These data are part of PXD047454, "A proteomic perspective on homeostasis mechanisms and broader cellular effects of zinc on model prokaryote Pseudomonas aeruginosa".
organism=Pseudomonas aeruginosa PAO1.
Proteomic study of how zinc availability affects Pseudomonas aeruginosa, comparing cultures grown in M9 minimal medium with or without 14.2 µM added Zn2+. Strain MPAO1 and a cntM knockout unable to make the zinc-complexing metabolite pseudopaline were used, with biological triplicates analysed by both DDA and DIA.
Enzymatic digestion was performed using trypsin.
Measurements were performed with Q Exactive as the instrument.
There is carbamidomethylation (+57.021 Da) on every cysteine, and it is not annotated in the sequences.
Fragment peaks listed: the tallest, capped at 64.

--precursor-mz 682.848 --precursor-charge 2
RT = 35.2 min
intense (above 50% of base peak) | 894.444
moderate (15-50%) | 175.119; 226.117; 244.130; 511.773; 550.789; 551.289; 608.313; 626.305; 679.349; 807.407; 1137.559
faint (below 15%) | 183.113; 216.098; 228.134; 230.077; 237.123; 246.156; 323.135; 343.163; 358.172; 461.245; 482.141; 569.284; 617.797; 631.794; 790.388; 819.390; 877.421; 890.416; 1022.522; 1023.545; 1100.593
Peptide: INDKSQAFNTAR [99%]
Elemental formula: C57H93N19O20
Explained intensity: 76%
Bond coverage: 10 of 11
Protein match: Succinate dehydrogenase flavoprotein subunit (sdhA, Q9I3D5)
Position in protein: 501-512
Species: Pseudomonas aeruginosa
Measured neutral mass: 1363.681 Da
Residues the ladder does not order: N9-T10
Marked peaks:
| m/z | ion |
|---|---|
| 175.119 | y1 |
| 216.098 | SQ internal |
| 228.134 | b2 |
| 230.077 | ND internal |
| 244.130 | DK internal |
| 246.156 | y2 |
| 343.163 | b3 |
| 358.172 | NDK internal |
| 461.245 | y4 |
| 511.773 | y9^2 |
| 569.284 | y10^2 |
| 608.313 | y5 |
| 617.797 | y11-NH3^2 |
| 626.305 | y11^2 |
| 679.349 | y6 |
| 790.388 | y7-NH3 |
| 807.407 | y7 |
| 877.421 | y8-NH3 |
| 894.444 | y8 |
| 1137.559 | y10 |